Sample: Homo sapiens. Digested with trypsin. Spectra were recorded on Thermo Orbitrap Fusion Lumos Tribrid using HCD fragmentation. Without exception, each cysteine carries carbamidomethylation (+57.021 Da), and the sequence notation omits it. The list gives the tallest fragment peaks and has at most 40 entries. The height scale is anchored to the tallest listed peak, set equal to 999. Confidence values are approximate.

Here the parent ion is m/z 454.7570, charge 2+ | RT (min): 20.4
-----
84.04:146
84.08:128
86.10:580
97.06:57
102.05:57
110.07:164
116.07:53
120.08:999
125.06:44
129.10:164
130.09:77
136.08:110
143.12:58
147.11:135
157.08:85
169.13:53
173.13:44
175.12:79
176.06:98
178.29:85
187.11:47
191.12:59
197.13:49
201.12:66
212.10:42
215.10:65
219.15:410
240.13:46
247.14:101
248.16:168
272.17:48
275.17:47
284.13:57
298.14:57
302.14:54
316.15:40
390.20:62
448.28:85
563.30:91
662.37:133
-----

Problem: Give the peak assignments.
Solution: y1 at 147.11, y2 at 248.16, y4 at 448.28, y5 at 563.30, y6 at 662.37, b2 at 247.14, y1-H2O at 129.10, y1-NH3 at 130.09, a2 at 219.15, int(SL-CO) at 173.13, int(VD-CO) at 187.11, int(SL) at 201.12, int(VD) at 215.10, int(VDS-H2O) at 284.13, int(DSL-H2O) at 298.14, int(VDS) at 302.14, int(DSL) at 316.15, immonium K-NH3 at 84.08, immonium L/I at 86.10, immonium F at 120.08

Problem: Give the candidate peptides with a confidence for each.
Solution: VFVDSLTK
Confidence: 99%